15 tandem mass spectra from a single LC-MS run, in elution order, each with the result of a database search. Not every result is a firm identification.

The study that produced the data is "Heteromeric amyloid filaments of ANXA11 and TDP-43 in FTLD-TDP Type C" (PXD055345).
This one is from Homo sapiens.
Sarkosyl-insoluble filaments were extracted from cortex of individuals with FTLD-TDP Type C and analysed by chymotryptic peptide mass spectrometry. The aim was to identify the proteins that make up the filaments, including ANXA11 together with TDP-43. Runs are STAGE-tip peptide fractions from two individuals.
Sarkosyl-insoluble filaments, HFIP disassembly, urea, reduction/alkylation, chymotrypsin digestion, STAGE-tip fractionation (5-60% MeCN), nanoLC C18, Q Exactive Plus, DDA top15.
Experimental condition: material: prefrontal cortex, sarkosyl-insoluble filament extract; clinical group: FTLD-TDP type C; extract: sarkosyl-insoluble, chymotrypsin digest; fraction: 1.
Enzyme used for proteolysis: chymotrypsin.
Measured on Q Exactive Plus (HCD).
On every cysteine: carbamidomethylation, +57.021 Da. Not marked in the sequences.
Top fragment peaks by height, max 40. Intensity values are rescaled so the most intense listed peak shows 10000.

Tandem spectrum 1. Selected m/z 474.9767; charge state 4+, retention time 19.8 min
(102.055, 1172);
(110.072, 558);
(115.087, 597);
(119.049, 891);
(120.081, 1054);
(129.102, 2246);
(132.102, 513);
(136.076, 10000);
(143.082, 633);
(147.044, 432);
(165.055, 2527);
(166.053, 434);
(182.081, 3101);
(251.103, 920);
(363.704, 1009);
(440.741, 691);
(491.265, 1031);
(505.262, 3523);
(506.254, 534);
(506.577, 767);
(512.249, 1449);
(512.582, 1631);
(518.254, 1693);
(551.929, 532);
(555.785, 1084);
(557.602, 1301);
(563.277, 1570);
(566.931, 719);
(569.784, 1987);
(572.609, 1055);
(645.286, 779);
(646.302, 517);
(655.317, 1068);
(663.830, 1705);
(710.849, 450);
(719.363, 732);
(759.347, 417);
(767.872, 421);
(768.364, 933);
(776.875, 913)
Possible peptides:
  TTRNPRPGEENGKDYY, 0.99
Assignments:
(102.055, 1172) imm(E);
(110.072, 558) none;
(115.087, 597) none;
(119.049, 891) none;
(120.081, 1054) none;
(129.102, 2246) none;
(132.102, 513) none;
(136.076, 10000) imm(Y);
(143.082, 633) none;
(147.044, 432) none;
(165.055, 2527) none;
(166.053, 434) none;
(182.081, 3101) y1;
(251.103, 920) none;
(363.704, 1009) b6^2;
(440.741, 691) b8^2;
(491.265, 1031) none;
(505.262, 3523) b9^2;
(506.254, 534) none;
(506.577, 767) none;
(512.249, 1449) none;
(512.582, 1631) none;
(518.254, 1693) b14^3;
(551.929, 532) none;
(555.785, 1084) none;
(557.602, 1301) none;
(563.277, 1570) none;
(566.931, 719) none;
(569.784, 1987) b10^2;
(572.609, 1055) b15^3;
(645.286, 779) y5;
(646.302, 517) none;
(655.317, 1068) b12^2;
(663.830, 1705) none;
(710.849, 450) b13-NH3^2;
(719.363, 732) b13^2;
(759.347, 417) none;
(767.872, 421) b14-H2O^2;
(768.364, 933) b14-NH3^2;
(776.875, 913) b14^2

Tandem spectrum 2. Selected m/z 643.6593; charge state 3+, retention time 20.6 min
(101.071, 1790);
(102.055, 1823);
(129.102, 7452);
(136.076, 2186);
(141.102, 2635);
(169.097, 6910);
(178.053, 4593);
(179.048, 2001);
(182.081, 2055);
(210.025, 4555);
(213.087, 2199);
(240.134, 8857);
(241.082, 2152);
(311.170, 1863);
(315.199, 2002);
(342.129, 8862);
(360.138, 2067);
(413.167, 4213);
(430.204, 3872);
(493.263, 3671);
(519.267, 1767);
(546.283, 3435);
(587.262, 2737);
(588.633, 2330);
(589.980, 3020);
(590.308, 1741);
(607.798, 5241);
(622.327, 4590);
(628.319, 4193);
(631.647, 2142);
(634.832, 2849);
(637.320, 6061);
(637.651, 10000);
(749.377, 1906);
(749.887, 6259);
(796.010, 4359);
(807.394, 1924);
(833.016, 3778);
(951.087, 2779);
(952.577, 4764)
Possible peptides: unknown

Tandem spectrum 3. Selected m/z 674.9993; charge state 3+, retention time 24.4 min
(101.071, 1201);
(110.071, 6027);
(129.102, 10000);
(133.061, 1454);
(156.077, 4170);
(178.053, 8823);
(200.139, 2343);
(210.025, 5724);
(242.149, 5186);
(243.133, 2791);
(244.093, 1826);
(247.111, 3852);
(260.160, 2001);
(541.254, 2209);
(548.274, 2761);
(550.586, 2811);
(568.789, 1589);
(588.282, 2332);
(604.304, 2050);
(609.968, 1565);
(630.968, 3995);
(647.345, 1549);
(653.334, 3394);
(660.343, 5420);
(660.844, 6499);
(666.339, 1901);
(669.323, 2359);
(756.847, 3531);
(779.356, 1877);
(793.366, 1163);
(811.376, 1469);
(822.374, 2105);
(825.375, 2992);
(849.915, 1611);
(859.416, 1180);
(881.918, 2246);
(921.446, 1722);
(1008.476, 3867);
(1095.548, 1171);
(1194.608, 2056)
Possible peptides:
  KEQM(+15.99)RVSHEENQHLQL selected as M+1, 0.60
  another sequence or form, 0.40
Assignments:
(101.071, 1201) imm(Q);
(110.071, 6027) imm(H);
(129.102, 10000) none;
(133.061, 1454) none;
(156.077, 4170) none;
(178.053, 8823) none;
(200.139, 2343) none;
(210.025, 5724) none;
(242.149, 5186) y2-H2O;
(243.133, 2791) y2-NH3;
(244.093, 1826) none;
(247.111, 3852) none;
(260.160, 2001) y2;
(541.254, 2209) none;
(548.274, 2761) none;
(550.586, 2811) none;
(568.789, 1589) none;
(588.282, 2332) none;
(604.304, 2050) none;
(609.968, 1565) none;
(630.968, 3995) none;
(647.345, 1549) none;
(653.334, 3394) precursor-CH4SO^3;
(660.343, 5420) none;
(660.844, 6499) none;
(666.339, 1901) none;
(669.323, 2359) none;
(756.847, 3531) b12^2;
(779.356, 1877) none;
(793.366, 1163) none;
(811.376, 1469) none;
(822.374, 2105) none;
(825.375, 2992) b13^2;
(849.915, 1611) none;
(859.416, 1180) none;
(881.918, 2246) b14^2;
(921.446, 1722) none;
(1008.476, 3867) none;
(1095.548, 1171) none;
(1194.608, 2056) none

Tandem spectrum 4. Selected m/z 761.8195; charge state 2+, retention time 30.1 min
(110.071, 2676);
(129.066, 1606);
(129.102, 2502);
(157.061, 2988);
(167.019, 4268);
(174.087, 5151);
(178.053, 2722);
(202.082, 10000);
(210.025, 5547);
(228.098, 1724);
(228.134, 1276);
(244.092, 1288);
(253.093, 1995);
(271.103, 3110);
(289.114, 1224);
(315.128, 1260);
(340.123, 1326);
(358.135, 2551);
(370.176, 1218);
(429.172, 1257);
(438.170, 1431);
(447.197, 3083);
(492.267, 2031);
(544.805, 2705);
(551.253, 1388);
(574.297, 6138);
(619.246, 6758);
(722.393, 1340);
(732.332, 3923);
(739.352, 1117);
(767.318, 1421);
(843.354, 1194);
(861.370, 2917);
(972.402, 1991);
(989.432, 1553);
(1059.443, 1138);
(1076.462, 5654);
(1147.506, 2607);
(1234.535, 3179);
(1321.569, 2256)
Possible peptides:
  NSSSASQEIGDHQY, 0.99
Assignments:
(110.071, 2676) imm(H);
(129.066, 1606) none;
(129.102, 2502) none;
(157.061, 2988) none;
(167.019, 4268) none;
(174.087, 5151) a2;
(178.053, 2722) none;
(202.082, 10000) b2;
(210.025, 5547) none;
(228.098, 1724) none;
(228.134, 1276) none;
(244.092, 1288) none;
(253.093, 1995) internal DH;
(271.103, 3110) b3-H2O;
(289.114, 1224) b3;
(315.128, 1260) none;
(340.123, 1326) none;
(358.135, 2551) b4-H2O;
(370.176, 1218) none;
(429.172, 1257) b5-H2O;
(438.170, 1431) internal GDHQ;
(447.197, 3083) y3;
(492.267, 2031) none;
(544.805, 2705) none;
(551.253, 1388) none;
(574.297, 6138) none;
(619.246, 6758) y5;
(722.393, 1340) none;
(732.332, 3923) y6;
(739.352, 1117) none;
(767.318, 1421) none;
(843.354, 1194) y7-H2O;
(861.370, 2917) y7;
(972.402, 1991) y8-NH3;
(989.432, 1553) y8;
(1059.443, 1138) none;
(1076.462, 5654) b11;
(1147.506, 2607) y10;
(1234.535, 3179) y11;
(1321.569, 2256) y12

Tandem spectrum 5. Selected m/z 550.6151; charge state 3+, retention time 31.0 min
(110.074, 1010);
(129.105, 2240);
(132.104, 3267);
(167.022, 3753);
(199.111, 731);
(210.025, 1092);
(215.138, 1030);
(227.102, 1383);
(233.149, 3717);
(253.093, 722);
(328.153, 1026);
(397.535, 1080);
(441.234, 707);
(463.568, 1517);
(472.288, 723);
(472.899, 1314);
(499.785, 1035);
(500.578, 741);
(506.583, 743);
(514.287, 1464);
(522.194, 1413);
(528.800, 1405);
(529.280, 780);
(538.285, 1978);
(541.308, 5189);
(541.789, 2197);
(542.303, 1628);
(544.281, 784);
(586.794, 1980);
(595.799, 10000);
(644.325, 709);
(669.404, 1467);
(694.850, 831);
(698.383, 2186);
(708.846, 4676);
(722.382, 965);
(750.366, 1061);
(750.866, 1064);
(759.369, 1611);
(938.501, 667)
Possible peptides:
  GRIVDKPGDHDPETL selected as M+1, 0.99
Assignments:
(110.074, 1010) none;
(129.105, 2240) none;
(132.104, 3267) y1;
(167.022, 3753) none;
(199.111, 731) none;
(210.025, 1092) none;
(215.138, 1030) y2-H2O;
(227.102, 1383) internal PE;
(233.149, 3717) y2;
(253.093, 722) internal DH;
(328.153, 1026) none;
(397.535, 1080) none;
(441.234, 707) y4-H2O;
(463.568, 1517) none;
(472.288, 723) none;
(472.899, 1314) none;
(499.785, 1035) none;
(500.578, 741) none;
(506.583, 743) none;
(514.287, 1464) none;
(522.194, 1413) internal PGDHD;
(528.800, 1405) none;
(529.280, 780) b10-H2O^2;
(538.285, 1978) b10^2;
(541.308, 5189) b5;
(541.789, 2197) none;
(542.303, 1628) none;
(544.281, 784) precursor-H2O^3;
(586.794, 1980) b11-H2O^2;
(595.799, 10000) b11^2;
(644.325, 709) b12^2;
(669.404, 1467) b6;
(694.850, 831) none;
(698.383, 2186) none;
(708.846, 4676) b13^2;
(722.382, 965) none;
(750.366, 1061) b14-H2O^2;
(750.866, 1064) b14-H2O^2 isotope;
(759.369, 1611) b14^2;
(938.501, 667) b9

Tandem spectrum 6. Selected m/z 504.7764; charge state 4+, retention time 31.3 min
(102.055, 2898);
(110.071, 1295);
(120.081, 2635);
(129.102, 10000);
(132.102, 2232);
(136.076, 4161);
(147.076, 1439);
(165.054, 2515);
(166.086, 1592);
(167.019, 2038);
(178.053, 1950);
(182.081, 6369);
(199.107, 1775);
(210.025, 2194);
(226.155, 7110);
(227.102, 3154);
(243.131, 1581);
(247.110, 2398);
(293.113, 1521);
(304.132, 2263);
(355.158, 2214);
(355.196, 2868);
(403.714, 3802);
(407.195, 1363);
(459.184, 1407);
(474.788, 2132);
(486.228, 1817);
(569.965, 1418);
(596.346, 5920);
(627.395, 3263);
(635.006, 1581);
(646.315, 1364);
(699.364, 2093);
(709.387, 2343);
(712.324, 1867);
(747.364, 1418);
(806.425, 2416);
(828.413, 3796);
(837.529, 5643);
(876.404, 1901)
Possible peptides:
  IGGKNEPEPEQPIPRKVQ, 0.90
Assignments:
(102.055, 2898) imm(E);
(110.071, 1295) none;
(120.081, 2635) none;
(129.102, 10000) none;
(132.102, 2232) none;
(136.076, 4161) none;
(147.076, 1439) y1;
(165.054, 2515) none;
(166.086, 1592) none;
(167.019, 2038) none;
(178.053, 1950) none;
(182.081, 6369) none;
(199.107, 1775) none;
(210.025, 2194) none;
(226.155, 7110) none;
(227.102, 3154) none;
(243.131, 1581) none;
(247.110, 2398) none;
(293.113, 1521) none;
(304.132, 2263) none;
(355.158, 2214) none;
(355.196, 2868) none;
(403.714, 3802) none;
(407.195, 1363) none;
(459.184, 1407) none;
(474.788, 2132) y8-NH3^2;
(486.228, 1817) none;
(569.965, 1418) none;
(596.346, 5920) y10^2;
(627.395, 3263) y5;
(635.006, 1581) y17^3;
(646.315, 1364) none;
(699.364, 2093) none;
(709.387, 2343) y12^2;
(712.324, 1867) none;
(747.364, 1418) none;
(806.425, 2416) none;
(828.413, 3796) none;
(837.529, 5643) y7;
(876.404, 1901) none

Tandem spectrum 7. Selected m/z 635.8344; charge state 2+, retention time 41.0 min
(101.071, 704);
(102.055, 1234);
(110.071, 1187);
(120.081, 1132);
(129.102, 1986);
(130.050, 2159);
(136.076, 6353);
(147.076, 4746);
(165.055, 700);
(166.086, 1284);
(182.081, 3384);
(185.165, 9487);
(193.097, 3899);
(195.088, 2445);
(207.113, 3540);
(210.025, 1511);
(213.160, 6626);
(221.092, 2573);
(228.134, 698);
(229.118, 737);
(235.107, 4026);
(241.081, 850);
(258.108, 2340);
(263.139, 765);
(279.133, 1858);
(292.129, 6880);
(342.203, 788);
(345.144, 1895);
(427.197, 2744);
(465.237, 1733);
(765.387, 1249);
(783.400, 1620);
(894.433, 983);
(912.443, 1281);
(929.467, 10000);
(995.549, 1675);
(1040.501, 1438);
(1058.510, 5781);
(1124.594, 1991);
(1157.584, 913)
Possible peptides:
  IVEPSRELAEQ, 0.99
Assignments:
(101.071, 704) imm(Q);
(102.055, 1234) imm(E);
(110.071, 1187) none;
(120.081, 1132) none;
(129.102, 1986) none;
(130.050, 2159) y1-NH3;
(136.076, 6353) none;
(147.076, 4746) y1;
(165.055, 700) none;
(166.086, 1284) none;
(182.081, 3384) none;
(185.165, 9487) a2;
(193.097, 3899) none;
(195.088, 2445) none;
(207.113, 3540) none;
(210.025, 1511) none;
(213.160, 6626) b2;
(221.092, 2573) none;
(228.134, 698) none;
(229.118, 737) internal VE;
(235.107, 4026) none;
(241.081, 850) none;
(258.108, 2340) y2-H2O;
(263.139, 765) none;
(279.133, 1858) none;
(292.129, 6880) none;
(342.203, 788) b3;
(345.144, 1895) none;
(427.197, 2744) none;
(465.237, 1733) y8^2;
(765.387, 1249) none;
(783.400, 1620) none;
(894.433, 983) none;
(912.443, 1281) y8-NH3;
(929.467, 10000) y8;
(995.549, 1675) b9;
(1040.501, 1438) y9-H2O;
(1058.510, 5781) y9;
(1124.594, 1991) b10;
(1157.584, 913) y10

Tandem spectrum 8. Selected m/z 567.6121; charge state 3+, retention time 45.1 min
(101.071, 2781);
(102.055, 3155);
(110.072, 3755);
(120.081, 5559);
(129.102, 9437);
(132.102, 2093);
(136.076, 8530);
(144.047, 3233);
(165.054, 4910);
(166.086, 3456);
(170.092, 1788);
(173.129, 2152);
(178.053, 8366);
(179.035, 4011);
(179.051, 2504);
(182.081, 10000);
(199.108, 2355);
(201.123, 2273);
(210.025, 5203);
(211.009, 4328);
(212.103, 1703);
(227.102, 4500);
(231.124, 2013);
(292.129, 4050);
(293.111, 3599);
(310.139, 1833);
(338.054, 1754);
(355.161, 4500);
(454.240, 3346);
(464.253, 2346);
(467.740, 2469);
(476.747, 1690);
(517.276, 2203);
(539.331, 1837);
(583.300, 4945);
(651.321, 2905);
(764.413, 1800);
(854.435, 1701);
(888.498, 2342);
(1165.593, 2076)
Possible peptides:
  KHGAGAEISTVNPEQY, 0.90
Assignments:
(101.071, 2781) imm(Q);
(102.055, 3155) imm(E);
(110.072, 3755) imm(H);
(120.081, 5559) none;
(129.102, 9437) none;
(132.102, 2093) none;
(136.076, 8530) imm(Y);
(144.047, 3233) none;
(165.054, 4910) none;
(166.086, 3456) none;
(170.092, 1788) none;
(173.129, 2152) none;
(178.053, 8366) none;
(179.035, 4011) none;
(179.051, 2504) none;
(182.081, 10000) y1;
(199.108, 2355) none;
(201.123, 2273) none;
(210.025, 5203) none;
(211.009, 4328) none;
(212.103, 1703) none;
(227.102, 4500) none;
(231.124, 2013) none;
(292.129, 4050) y2-H2O;
(293.111, 3599) y2-NH3;
(310.139, 1833) y2;
(338.054, 1754) none;
(355.161, 4500) internal PEQ;
(454.240, 3346) none;
(464.253, 2346) none;
(467.740, 2469) b10-H2O^2;
(476.747, 1690) b10^2;
(517.276, 2203) b11-H2O^2;
(539.331, 1837) none;
(583.300, 4945) b12^2;
(651.321, 2905) b7;
(764.413, 1800) b8;
(854.435, 1701) none;
(888.498, 2342) none;
(1165.593, 2076) b12

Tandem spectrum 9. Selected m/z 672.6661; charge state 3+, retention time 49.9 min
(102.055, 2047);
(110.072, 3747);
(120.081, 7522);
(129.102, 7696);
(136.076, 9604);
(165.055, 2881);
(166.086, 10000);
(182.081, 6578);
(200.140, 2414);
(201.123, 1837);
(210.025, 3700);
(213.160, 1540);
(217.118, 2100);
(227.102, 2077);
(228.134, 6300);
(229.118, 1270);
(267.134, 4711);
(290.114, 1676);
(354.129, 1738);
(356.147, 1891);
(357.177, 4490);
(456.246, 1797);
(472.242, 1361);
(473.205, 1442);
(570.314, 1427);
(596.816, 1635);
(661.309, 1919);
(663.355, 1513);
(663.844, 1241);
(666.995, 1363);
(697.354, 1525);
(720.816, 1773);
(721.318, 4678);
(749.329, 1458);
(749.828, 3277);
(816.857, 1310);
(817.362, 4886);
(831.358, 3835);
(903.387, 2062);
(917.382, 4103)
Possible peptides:
  EEHSEGKQIKNLPEETF selected as M+1, 0.60
  another sequence or form, 0.40
Assignments:
(102.055, 2047) a1;
(110.072, 3747) imm(H);
(120.081, 7522) imm(F);
(129.102, 7696) none;
(136.076, 9604) none;
(165.055, 2881) none;
(166.086, 10000) y1;
(182.081, 6578) none;
(200.140, 2414) none;
(201.123, 1837) none;
(210.025, 3700) none;
(213.160, 1540) none;
(217.118, 2100) none;
(227.102, 2077) none;
(228.134, 6300) none;
(229.118, 1270) none;
(267.134, 4711) y2;
(290.114, 1676) none;
(354.129, 1738) none;
(356.147, 1891) internal PEE;
(357.177, 4490) none;
(456.246, 1797) none;
(472.242, 1361) none;
(473.205, 1442) none;
(570.314, 1427) none;
(596.816, 1635) none;
(661.309, 1919) none;
(663.355, 1513) none;
(663.844, 1241) none;
(666.995, 1363) none;
(697.354, 1525) b12^2;
(720.816, 1773) none;
(721.318, 4678) none;
(749.329, 1458) none;
(749.828, 3277) none;
(816.857, 1310) none;
(817.362, 4886) none;
(831.358, 3835) none;
(903.387, 2062) none;
(917.382, 4103) none

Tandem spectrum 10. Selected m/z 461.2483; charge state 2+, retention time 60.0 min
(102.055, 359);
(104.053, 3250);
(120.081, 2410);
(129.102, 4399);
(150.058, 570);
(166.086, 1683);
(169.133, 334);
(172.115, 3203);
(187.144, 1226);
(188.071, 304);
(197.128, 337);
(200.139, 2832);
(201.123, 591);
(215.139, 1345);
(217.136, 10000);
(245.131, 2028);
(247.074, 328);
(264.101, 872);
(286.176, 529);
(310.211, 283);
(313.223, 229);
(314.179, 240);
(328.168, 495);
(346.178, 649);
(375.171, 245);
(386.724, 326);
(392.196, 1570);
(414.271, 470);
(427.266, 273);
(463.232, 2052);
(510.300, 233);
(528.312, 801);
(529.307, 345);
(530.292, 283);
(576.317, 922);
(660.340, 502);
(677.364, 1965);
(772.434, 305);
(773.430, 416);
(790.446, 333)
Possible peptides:
  MLTLAKNM, 0.99
Assignments:
(102.055, 359) none;
(104.053, 3250) imm(M);
(120.081, 2410) none;
(129.102, 4399) none;
(150.058, 570) y1;
(166.086, 1683) none;
(169.133, 334) none;
(172.115, 3203) none;
(187.144, 1226) internal LT-CO;
(188.071, 304) none;
(197.128, 337) internal LT-H2O;
(200.139, 2832) internal AK;
(201.123, 591) none;
(215.139, 1345) internal LT;
(217.136, 10000) a2;
(245.131, 2028) b2;
(247.074, 328) y2-NH3;
(264.101, 872) y2;
(286.176, 529) internal TLA;
(310.211, 283) none;
(313.223, 229) internal LAK;
(314.179, 240) internal AKN;
(328.168, 495) b3-H2O;
(346.178, 649) b3;
(375.171, 245) y3-NH3;
(386.724, 326) b7^2;
(392.196, 1570) y3;
(414.271, 470) internal TLAK;
(427.266, 273) internal LAKN;
(463.232, 2052) y4;
(510.300, 233) none;
(528.312, 801) none;
(529.307, 345) none;
(530.292, 283) none;
(576.317, 922) y5;
(660.340, 502) y6-NH3;
(677.364, 1965) y6;
(772.434, 305) b7;
(773.430, 416) none;
(790.446, 333) y7

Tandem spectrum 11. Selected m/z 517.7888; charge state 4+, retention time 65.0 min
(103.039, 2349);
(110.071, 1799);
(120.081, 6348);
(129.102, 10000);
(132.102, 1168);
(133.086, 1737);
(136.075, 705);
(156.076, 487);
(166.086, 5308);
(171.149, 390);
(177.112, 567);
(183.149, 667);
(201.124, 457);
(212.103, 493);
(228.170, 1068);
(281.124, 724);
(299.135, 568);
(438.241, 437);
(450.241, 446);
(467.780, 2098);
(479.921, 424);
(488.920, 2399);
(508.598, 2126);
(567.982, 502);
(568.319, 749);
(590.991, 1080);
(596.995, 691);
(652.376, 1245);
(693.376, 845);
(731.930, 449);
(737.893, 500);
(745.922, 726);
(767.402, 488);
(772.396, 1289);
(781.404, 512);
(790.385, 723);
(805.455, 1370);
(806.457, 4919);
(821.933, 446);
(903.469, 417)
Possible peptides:
  KVIVTRESGLQAAHPNSIF selected as M+1, 0.90
Assignments:
(103.039, 2349) none;
(110.071, 1799) imm(H);
(120.081, 6348) imm(F);
(129.102, 10000) none;
(132.102, 1168) none;
(133.086, 1737) none;
(136.075, 705) none;
(156.076, 487) none;
(166.086, 5308) y1;
(171.149, 390) none;
(177.112, 567) none;
(183.149, 667) none;
(201.124, 457) none;
(212.103, 493) none;
(228.170, 1068) b2;
(281.124, 724) internal PNS-H2O;
(299.135, 568) internal PNS;
(438.241, 437) none;
(450.241, 446) none;
(467.780, 2098) none;
(479.921, 424) none;
(488.920, 2399) none;
(508.598, 2126) none;
(567.982, 502) b16^3;
(568.319, 749) b16^3 isotope;
(590.991, 1080) none;
(596.995, 691) b17^3;
(652.376, 1245) none;
(693.376, 845) none;
(731.930, 449) none;
(737.893, 500) none;
(745.922, 726) b14^2;
(767.402, 488) none;
(772.396, 1289) none;
(781.404, 512) none;
(790.385, 723) none;
(805.455, 1370) none;
(806.457, 4919) none;
(821.933, 446) none;
(903.469, 417) none

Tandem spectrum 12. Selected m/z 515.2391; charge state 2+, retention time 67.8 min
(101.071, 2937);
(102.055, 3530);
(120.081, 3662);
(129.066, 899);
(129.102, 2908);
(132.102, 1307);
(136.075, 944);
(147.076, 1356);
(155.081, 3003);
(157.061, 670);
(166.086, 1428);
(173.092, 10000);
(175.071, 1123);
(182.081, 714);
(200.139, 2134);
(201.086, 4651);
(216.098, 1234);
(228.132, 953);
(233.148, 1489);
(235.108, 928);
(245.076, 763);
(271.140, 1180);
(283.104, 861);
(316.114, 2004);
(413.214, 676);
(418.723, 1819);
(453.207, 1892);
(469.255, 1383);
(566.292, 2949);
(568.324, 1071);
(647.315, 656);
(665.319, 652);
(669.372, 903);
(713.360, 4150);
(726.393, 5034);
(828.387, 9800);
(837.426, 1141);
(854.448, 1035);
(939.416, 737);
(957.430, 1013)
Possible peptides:
  AEDFLRDY selected as M+1, 0.99
Assignments:
(101.071, 2937) none;
(102.055, 3530) imm(E);
(120.081, 3662) imm(F);
(129.066, 899) none;
(129.102, 2908) none;
(132.102, 1307) none;
(136.075, 944) imm(Y);
(147.076, 1356) none;
(155.081, 3003) none;
(157.061, 670) none;
(166.086, 1428) none;
(173.092, 10000) a2;
(175.071, 1123) none;
(182.081, 714) y1;
(200.139, 2134) none;
(201.086, 4651) b2;
(216.098, 1234) none;
(228.132, 953) none;
(233.148, 1489) none;
(235.108, 928) none;
(245.076, 763) internal ED;
(271.140, 1180) none;
(283.104, 861) none;
(316.114, 2004) b3;
(413.214, 676) none;
(418.723, 1819) none;
(453.207, 1892) y3;
(469.255, 1383) none;
(566.292, 2949) y4;
(568.324, 1071) none;
(647.315, 656) none;
(665.319, 652) none;
(669.372, 903) none;
(713.360, 4150) y5;
(726.393, 5034) none;
(828.387, 9800) y6;
(837.426, 1141) none;
(854.448, 1035) none;
(939.416, 737) y7-H2O;
(957.430, 1013) y7

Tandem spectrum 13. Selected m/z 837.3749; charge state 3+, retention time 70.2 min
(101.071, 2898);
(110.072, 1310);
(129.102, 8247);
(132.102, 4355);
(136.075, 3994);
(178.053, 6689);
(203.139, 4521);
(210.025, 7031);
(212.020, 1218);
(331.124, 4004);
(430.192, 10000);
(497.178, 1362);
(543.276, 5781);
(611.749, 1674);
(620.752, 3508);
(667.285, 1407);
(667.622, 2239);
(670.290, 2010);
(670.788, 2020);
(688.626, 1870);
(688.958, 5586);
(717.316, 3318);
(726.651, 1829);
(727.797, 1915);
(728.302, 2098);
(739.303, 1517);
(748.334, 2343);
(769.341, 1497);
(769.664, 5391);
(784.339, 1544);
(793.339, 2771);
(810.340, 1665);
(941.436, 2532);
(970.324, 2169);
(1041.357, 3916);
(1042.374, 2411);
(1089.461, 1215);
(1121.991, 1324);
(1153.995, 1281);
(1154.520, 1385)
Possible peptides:
  GDQQHCDEAKAVDIPHM(+15.99)DIEAL selected as M+2, 0.90
Assignments:
(101.071, 2898) imm(Q);
(110.072, 1310) imm(H);
(129.102, 8247) none;
(132.102, 4355) y1;
(136.075, 3994) none;
(178.053, 6689) none;
(203.139, 4521) y2;
(210.025, 7031) none;
(212.020, 1218) none;
(331.124, 4004) none;
(430.192, 10000) none;
(497.178, 1362) internal PHM(+15.99)D;
(543.276, 5781) none;
(611.749, 1674) b11-H2O^2;
(620.752, 3508) b11^2;
(667.285, 1407) none;
(667.622, 2239) none;
(670.290, 2010) b12^2;
(670.788, 2020) b12^2 isotope;
(688.626, 1870) none;
(688.958, 5586) none;
(717.316, 3318) none;
(726.651, 1829) none;
(727.797, 1915) b13^2;
(728.302, 2098) b13^2 isotope;
(739.303, 1517) internal PHM(+15.99)DIE;
(748.334, 2343) none;
(769.341, 1497) none;
(769.664, 5391) none;
(784.339, 1544) b14^2;
(793.339, 2771) none;
(810.340, 1665) none;
(941.436, 2532) y8;
(970.324, 2169) b8;
(1041.357, 3916) b9;
(1042.374, 2411) none;
(1089.461, 1215) none;
(1121.991, 1324) none;
(1153.995, 1281) none;
(1154.520, 1385) none

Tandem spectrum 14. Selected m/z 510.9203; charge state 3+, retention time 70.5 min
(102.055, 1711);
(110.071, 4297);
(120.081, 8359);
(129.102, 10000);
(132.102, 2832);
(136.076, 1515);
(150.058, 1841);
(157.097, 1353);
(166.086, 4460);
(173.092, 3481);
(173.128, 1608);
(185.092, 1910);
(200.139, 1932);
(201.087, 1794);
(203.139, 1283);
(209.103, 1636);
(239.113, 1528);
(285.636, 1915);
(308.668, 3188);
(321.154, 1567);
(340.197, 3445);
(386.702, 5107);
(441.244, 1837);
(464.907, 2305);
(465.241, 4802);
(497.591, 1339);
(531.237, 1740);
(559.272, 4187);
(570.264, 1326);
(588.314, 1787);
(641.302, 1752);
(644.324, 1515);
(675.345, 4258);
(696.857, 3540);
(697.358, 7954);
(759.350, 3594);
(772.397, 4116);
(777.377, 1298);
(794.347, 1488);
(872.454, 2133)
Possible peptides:
  AEKDSLDPSFTHAL, 0.99
Assignments:
(102.055, 1711) imm(E);
(110.071, 4297) imm(H);
(120.081, 8359) imm(F);
(129.102, 10000) none;
(132.102, 2832) y1;
(136.076, 1515) none;
(150.058, 1841) none;
(157.097, 1353) internal PS-CO;
(166.086, 4460) none;
(173.092, 3481) a2;
(173.128, 1608) none;
(185.092, 1910) internal PS;
(200.139, 1932) none;
(201.087, 1794) b2;
(203.139, 1283) y2;
(209.103, 1636) internal HA;
(239.113, 1528) internal TH;
(285.636, 1915) none;
(308.668, 3188) none;
(321.154, 1567) none;
(340.197, 3445) y3;
(386.702, 5107) y7^2;
(441.244, 1837) y4;
(464.907, 2305) none;
(465.241, 4802) none;
(497.591, 1339) none;
(531.237, 1740) b5;
(559.272, 4187) none;
(570.264, 1326) internal PSFTH;
(588.314, 1787) y5;
(641.302, 1752) internal PSFTHA;
(644.324, 1515) b6;
(675.345, 4258) y6;
(696.857, 3540) none;
(697.358, 7954) none;
(759.350, 3594) b7;
(772.397, 4116) y7;
(777.377, 1298) none;
(794.347, 1488) none;
(872.454, 2133) none

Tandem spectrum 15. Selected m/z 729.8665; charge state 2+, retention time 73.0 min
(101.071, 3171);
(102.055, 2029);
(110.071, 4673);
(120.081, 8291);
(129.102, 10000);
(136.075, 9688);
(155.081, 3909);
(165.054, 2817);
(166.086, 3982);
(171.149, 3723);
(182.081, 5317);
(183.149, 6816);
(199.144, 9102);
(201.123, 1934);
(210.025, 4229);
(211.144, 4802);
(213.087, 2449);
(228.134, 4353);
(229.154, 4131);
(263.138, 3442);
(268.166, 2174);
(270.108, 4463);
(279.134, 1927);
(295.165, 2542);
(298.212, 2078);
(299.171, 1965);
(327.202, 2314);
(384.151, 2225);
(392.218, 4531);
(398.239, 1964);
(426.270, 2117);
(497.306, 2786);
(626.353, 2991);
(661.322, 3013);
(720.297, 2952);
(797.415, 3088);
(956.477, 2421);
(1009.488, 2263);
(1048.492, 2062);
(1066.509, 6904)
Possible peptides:
  VVVQAEGGGPDGPLY selected as M+1, 0.99
Assignments:
(101.071, 3171) imm(Q);
(102.055, 2029) imm(E);
(110.071, 4673) none;
(120.081, 8291) none;
(129.102, 10000) none;
(136.075, 9688) imm(Y);
(155.081, 3909) none;
(165.054, 2817) none;
(166.086, 3982) none;
(171.149, 3723) a2;
(182.081, 5317) y1;
(183.149, 6816) none;
(199.144, 9102) b2;
(201.123, 1934) none;
(210.025, 4229) none;
(211.144, 4802) none;
(213.087, 2449) none;
(228.134, 4353) none;
(229.154, 4131) none;
(263.138, 3442) none;
(268.166, 2174) internal GPL;
(270.108, 4463) internal GPD;
(279.134, 1927) none;
(295.165, 2542) y2;
(298.212, 2078) b3;
(299.171, 1965) internal VQA;
(327.202, 2314) internal VVQ;
(384.151, 2225) none;
(392.218, 4531) y3;
(398.239, 1964) internal VVQA;
(426.270, 2117) b4;
(497.306, 2786) b5;
(626.353, 2991) b6;
(661.322, 3013) y6;
(720.297, 2952) none;
(797.415, 3088) b9;
(956.477, 2421) none;
(1009.488, 2263) b11;
(1048.492, 2062) b12-H2O;
(1066.509, 6904) b12